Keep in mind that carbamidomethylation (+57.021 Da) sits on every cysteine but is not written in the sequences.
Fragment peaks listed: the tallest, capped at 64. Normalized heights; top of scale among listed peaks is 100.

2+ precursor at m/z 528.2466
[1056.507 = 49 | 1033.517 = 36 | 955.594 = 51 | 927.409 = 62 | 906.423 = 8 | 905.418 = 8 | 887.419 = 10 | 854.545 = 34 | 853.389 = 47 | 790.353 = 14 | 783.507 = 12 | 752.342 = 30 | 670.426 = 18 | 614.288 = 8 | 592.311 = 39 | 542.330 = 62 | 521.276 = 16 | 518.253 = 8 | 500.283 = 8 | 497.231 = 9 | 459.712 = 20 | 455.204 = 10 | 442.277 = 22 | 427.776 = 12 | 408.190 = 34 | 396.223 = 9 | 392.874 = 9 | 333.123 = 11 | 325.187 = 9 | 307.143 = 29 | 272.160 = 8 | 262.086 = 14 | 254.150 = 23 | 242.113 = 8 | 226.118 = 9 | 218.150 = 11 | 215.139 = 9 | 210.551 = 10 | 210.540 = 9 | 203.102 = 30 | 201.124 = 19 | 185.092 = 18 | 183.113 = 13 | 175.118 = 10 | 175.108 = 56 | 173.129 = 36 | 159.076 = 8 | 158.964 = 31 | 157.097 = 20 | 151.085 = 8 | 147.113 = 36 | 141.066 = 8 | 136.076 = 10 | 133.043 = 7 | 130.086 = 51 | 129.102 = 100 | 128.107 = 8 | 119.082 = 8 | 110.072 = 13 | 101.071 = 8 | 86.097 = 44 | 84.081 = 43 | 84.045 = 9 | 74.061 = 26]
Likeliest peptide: TTTCALTCK (near certain)
PTMs: only the fixed ones
Calculated mass: 1054.4787 Da
Bonds covered: 7 of 8
Source protein: Proteasome subunit beta (psmB2, A0A060HI51)
Location: 20-28
Protein's organism: Nitrososphaera viennensis
Precursor neutral mass: 1054.479 Da
Peptide ends: one end was not made by the enzyme
Peak annotations:
147.113,y1 +K
307.143,y2 +C
408.190,y3 +T
521.276,y4 +L
592.311,y5 +A
752.342,y6 +C
853.389,y7 +T
203.102,b2 +TT
129.102,y1-H2O
130.086,y1-NH3
185.092,b2-H2O
74.061,a1
175.108,a2
333.123,int. TCA
84.081,imm(K-NH3)
86.097,imm(L/I)
133.043,imm(C(cam))

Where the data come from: The sample was obtained from Nitrososphaera viennensis EN76. The sample: strain: EN76; material: membrane fraction; medium: freshwater medium with ammonium chloride and pyruvate; setting: continuous bioreactor culture; extract: n-dodecyl-beta-D-maltoside solubilised membrane proteins, gel bands. Cleavage enzyme: trypsin. Source instrument: Q Exactive HF. Fragment m/z values are singly charged equivalents where a charge could be assigned, and as recorded otherwise.